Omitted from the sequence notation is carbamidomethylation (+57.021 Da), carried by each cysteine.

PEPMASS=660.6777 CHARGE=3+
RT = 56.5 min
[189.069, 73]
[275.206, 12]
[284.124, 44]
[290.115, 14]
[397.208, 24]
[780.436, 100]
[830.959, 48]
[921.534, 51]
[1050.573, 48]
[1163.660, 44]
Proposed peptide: MGMTPADIIEGYELALKK - 90%
Modified residues: none | Monoisotopic mass: 1979.0108 Da | Bonds covered: 7 of 17 | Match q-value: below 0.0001 | Protein match: T-complex protein 1 subunit theta (NEZAVI_LOCUS10842, A0A9P0MSR5) | Observed mass: 1979.011 Da
Annotation:
mz,ion
780.44,y14^2
189.07,b2
921.53,y8
830.96,y15^2
1050.57,y9
1163.66,y10
284.12,internal PAD
397.21,internal PADI
290.12,internal GMT
275.21,y2

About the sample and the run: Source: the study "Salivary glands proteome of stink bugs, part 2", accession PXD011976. Species of origin: Nezara viridula. Experimental condition: material: salivary glands; sex and stage: mature female; extract: soluble protein extract, trypsin digest. The digestion used trypsin. Which instrument? Q Exactive Plus.